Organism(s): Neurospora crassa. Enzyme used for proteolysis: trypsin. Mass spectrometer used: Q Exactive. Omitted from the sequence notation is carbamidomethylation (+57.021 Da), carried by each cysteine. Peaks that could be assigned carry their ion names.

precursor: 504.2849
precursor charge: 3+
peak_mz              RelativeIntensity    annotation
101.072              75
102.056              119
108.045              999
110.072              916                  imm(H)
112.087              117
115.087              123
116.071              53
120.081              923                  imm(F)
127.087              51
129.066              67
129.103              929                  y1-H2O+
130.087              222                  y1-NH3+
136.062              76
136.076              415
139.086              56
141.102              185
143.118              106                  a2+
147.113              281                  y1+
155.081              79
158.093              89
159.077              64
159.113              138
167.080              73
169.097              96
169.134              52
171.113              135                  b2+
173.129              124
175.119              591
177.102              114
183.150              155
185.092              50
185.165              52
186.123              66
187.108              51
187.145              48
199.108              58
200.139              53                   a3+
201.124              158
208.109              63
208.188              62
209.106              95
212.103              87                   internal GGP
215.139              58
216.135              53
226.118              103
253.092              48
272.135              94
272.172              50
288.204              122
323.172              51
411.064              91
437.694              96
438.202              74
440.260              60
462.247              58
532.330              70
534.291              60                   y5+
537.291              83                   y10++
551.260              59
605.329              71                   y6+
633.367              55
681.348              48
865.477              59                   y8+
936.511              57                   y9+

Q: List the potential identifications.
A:
#1 LGGPIHAFIASSNVK [0.99]

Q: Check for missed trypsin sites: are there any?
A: None were missed.